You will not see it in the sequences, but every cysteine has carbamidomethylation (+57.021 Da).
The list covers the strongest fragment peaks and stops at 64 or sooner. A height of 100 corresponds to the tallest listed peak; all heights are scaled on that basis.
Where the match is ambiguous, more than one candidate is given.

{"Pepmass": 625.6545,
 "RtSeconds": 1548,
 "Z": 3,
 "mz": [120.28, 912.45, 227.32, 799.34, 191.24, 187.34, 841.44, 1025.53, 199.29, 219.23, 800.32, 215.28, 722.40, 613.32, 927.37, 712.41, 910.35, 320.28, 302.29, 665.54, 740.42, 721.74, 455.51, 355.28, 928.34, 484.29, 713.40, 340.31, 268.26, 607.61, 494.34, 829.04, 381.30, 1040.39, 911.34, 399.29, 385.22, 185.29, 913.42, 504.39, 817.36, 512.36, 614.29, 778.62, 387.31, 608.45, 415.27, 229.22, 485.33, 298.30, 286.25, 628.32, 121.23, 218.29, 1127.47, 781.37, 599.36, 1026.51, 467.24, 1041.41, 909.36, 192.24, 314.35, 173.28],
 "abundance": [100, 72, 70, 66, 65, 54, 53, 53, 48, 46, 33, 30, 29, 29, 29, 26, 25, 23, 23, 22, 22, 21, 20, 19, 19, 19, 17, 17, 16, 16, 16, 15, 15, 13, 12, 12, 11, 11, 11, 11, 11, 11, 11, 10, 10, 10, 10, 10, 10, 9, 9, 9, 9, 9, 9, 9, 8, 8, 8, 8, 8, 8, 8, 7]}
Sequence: FATIIDSSLQSVEEHAK
Probability: 99%
Close rivals: none
Modified residues: none
Molecular formula: C82H131N21O29
Matched intensity: 42%
Bonds covered: 12 of 16
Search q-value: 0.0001
Assignments:
120.28: F immonium
191.24: a(2)
218.29: y(2)
219.23: b(2)
320.28: b(3)
355.28: y(3)
415.27: b(4)-H2O
467.24: y(4)-NH3
484.29: y(4)
613.32: y(5)
614.29: y(5) isotope
665.54: y(12)++
712.41: y(6)
778.62: y(14)++
781.37: y(7)-H2O
799.34: y(7)
800.32: y(7) isotope
829.04: y(15)++
927.37: y(8)
928.34: y(8) isotope
1040.39: y(9)
1041.41: y(9) isotope
1127.47: y(10)

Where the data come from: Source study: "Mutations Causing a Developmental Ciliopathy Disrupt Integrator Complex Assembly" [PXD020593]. The study's record names Drosophila melanogaster and Homo sapiens. Sample details: strain: S2. Protein digestion was performed with trypsin. Which instrument? Orbitrap Fusion. Fragment m/z values are accurate only to about 0.5.